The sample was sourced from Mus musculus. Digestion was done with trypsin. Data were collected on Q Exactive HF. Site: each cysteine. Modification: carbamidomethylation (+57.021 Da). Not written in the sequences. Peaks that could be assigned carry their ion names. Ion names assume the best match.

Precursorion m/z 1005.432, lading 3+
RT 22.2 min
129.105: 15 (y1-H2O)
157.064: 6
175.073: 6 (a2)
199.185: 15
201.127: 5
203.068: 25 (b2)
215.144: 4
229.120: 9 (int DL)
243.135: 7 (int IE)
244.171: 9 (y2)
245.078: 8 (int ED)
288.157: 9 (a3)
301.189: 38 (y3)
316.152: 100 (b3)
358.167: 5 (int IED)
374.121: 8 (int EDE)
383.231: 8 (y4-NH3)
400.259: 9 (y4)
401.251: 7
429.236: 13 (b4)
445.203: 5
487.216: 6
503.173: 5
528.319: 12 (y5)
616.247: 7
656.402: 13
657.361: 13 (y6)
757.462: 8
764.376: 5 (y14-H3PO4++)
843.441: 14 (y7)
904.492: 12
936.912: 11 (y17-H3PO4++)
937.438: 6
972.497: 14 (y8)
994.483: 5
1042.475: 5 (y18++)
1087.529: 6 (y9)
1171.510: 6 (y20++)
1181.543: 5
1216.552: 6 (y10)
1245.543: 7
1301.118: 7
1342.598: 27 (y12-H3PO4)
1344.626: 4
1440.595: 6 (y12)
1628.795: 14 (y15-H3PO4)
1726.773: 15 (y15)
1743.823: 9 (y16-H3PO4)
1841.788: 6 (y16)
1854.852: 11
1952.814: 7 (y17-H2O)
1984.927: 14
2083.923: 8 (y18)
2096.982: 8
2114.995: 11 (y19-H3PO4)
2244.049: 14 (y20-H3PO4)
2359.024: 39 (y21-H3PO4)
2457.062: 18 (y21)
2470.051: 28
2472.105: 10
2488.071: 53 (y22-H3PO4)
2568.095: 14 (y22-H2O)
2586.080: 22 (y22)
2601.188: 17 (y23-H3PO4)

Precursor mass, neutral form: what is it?
Applying (m/z − 1.00728) × 3 yields 3013.274 Da.

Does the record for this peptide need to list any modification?
Yes. Present: phosphorylation on S16.

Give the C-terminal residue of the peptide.
The residue is lysine (K).

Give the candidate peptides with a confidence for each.
SDLIEDEELEDTGKGS(+79.97)EDEWEQVGPK (prob. 0.99)

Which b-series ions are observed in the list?
b2, b3 and b4.

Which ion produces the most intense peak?
m/z 316.152 represents b3, namely the first 3 residues (SDL), charge 1+.

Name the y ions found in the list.
y2, y3, y4, y5, y6, y7, y8, y9, y10, y12, y15, y16, y18, y20, y21 and y22.

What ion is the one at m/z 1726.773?
The peak at m/z 1726.773 belongs to y15, i.e. the last 15 residues (TGKGSEDEWEQVGPK), charge 1+.